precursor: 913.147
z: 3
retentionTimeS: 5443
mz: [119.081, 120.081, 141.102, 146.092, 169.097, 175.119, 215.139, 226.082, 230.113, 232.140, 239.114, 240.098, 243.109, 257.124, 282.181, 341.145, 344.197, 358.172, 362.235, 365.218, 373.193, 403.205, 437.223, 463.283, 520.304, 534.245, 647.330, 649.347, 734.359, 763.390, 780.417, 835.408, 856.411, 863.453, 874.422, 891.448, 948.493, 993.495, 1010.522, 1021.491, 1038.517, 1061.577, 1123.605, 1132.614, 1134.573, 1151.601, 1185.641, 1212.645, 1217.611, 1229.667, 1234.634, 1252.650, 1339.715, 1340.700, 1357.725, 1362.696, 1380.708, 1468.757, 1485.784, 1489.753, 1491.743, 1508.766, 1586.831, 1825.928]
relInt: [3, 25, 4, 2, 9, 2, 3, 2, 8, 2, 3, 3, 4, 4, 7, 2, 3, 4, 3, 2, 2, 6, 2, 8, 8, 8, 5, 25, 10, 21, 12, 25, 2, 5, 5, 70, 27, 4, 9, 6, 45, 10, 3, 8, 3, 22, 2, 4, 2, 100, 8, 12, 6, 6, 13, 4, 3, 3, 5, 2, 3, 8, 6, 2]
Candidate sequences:
1. (+304.21)-GTGENQFLTQQPAIITSIMGNGR [high, 99%]
Modifications: a TMTpro tag on the N-terminus; Chemical formula: C111[13C]7H194N32[15N]2O38S; Monoisotopic mass: 2736.4190 Da; Bonds covered: 21 of 22; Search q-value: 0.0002; Organism: Rattus norvegicus; Neutral mass: 2736.419 Da
Ion assignments:
175.119: y1
232.140: y2
403.205: y4
534.245: y5
647.330: y6
734.359: y7
835.408: y8
948.493: y9
1061.577: y10
1132.614: y11
1229.667: y12
1357.725: y13
1485.784: y14
1586.831: y15
362.235: b1
463.283: b2
520.304: b3
649.347: b4
763.390: b5
891.448: b6
1038.517: b7
1151.601: b8
1252.650: b9
1380.708: b10
1508.766: b11
1212.645: y12-NH3
1339.715: y13-H2O
1340.700: y13-NH3
1468.757: y14-NH3
874.422: b6-NH3
1021.491: b7-NH3
1134.573: b8-NH3
1234.634: b9-H2O
1362.696: b10-H2O
1491.743: b11-NH3
863.453: a6
1010.522: a7
1123.605: a8
141.102: int(PA-CO)
169.097: int(PA)
215.139: int(LT)
230.113: int(TQ)
243.109: int(NQ)
257.124: int(QQ)
282.181: int(PAI)
358.172: int(TQQ)
120.081: immonium F

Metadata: Taxonomy: Rattus norvegicus. The sample: material: hippocampus; time: aged (70 weeks old at start); tmt mix: ethanol gavage and water gavage rats; fraction: 10. Cleaved with trypsin. Data were collected on Q Exactive HF.